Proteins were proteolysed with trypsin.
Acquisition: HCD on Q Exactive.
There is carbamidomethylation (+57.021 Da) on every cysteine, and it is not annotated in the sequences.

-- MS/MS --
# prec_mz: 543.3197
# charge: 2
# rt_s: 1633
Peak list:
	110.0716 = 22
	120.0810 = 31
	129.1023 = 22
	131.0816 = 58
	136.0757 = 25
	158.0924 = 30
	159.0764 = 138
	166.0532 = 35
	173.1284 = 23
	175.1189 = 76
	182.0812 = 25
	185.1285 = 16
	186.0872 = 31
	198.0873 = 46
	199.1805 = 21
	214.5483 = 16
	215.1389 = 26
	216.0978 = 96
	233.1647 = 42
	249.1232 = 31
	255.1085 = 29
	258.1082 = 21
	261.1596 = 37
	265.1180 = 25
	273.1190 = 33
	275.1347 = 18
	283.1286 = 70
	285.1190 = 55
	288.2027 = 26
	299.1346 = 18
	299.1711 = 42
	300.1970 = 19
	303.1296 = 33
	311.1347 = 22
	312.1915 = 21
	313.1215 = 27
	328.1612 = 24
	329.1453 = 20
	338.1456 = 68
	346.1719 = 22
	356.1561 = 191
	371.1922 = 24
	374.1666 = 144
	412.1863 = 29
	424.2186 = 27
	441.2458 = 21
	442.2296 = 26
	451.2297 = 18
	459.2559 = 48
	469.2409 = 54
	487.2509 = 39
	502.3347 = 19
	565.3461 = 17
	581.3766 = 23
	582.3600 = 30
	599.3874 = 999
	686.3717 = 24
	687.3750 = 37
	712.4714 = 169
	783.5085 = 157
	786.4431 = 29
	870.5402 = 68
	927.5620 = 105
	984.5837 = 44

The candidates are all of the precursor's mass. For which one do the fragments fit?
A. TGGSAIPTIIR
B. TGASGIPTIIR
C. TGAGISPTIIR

TGGSAIPTIIR, option A. The b and y ions that match come to 15 for A, 11 for B and 9 for C.

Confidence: 99%
Annotation: 131.0816 (a2) | 158.0924 (y1-NH3) | 159.0764 (b2) | 175.1189 (y1) | 185.1285 (internal AI) | 198.0873 (b3-H2O) | 215.1389 (internal TI) | 216.0978 (b3) | 273.1190 (internal GGSA) | 275.1347 (a4) | 285.1190 (b4-H2O) | 288.2027 (y2) | 300.1970 (y5²⁺) | 303.1296 (b4) | 312.1915 (internal IPT) | 346.1719 (a5) | 356.1561 (b5-H2O) | 374.1666 (b5) | 459.2559 (a6) | 469.2409 (b6-H2O) | 487.2509 (b6) | 502.3347 (y4) | 581.3766 (y5-H2O) | 582.3600 (y5-NH3) | 599.3874 (y5) | 712.4714 (y6) | 783.5085 (y7) | 870.5402 (y8) | 927.5620 (y9) | 984.5837 (y10)